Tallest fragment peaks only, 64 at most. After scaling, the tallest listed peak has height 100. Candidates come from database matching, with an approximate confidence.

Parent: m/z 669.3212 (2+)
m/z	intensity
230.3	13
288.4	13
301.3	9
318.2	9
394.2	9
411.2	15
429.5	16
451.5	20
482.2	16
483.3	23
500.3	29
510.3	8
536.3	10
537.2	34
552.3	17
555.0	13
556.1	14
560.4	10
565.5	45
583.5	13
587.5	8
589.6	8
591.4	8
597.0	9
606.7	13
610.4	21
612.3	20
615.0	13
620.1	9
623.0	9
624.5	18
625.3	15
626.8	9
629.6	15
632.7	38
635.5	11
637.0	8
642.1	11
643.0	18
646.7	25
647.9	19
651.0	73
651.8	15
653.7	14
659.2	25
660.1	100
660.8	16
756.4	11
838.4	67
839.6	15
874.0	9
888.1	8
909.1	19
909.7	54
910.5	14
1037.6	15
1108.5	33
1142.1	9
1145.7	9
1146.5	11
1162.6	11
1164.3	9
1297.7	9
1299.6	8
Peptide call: (cam)-GDAQAC(cam)INYLR
Est. probability: 0.80
Other candidates: something else (prob. 0.20)
Neutral mass: 1336.628 Da
Fragment annotation:
230.3	13	b(2)
288.4	13	y(2)
301.3	9	b(3)
318.2	9	?
394.2	9	?
411.2	15	b(4)-H2O
429.5	16	b(4)
451.5	20	y(3)
482.2	16	b(5)-H2O
483.3	23	b(5)-NH3
500.3	29	b(5)
510.3	8	?
536.3	10	?
537.2	34	?
552.3	17	?
555.0	13	y(9)(2+)
556.1	14	?
560.4	10	?
565.5	45	y(4)
583.5	13	?
587.5	8	?
589.6	8	?
591.4	8	?
597.0	9	?
606.7	13	?
610.4	21	?
612.3	20	y(10)(2+)
615.0	13	?
620.1	9	?
623.0	9	?
624.5	18	?
625.3	15	?
626.8	9	?
629.6	15	?
632.7	38	?
635.5	11	?
637.0	8	?
642.1	11	?
643.0	18	?
646.7	25	?
647.9	19	?
651.0	73	?
651.8	15	?
653.7	14	?
659.2	25	?
660.1	100	?
660.8	16	?
756.4	11	b(7)-NH3
838.4	67	y(6)
839.6	15	y(6)+i
874.0	9	?
888.1	8	?
909.1	19	?
909.7	54	y(7)
910.5	14	y(7)+i
1037.6	15	y(8)
1108.5	33	y(9)
1142.1	9	?
1145.7	9	b(10)-H2O
1146.5	11	?
1162.6	11	?
1164.3	9	?
1297.7	9	?
1299.6	8	?

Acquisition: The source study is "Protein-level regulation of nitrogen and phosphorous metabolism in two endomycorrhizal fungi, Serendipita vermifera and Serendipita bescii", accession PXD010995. The material is from Serendipita vermifera MAFF 305830. Sample details: method: 2D LC-MS/MS, LTQ Orbitrap. Protein digestion was performed with trypsin. MS2 resolution: low (0.5 m/z tolerance).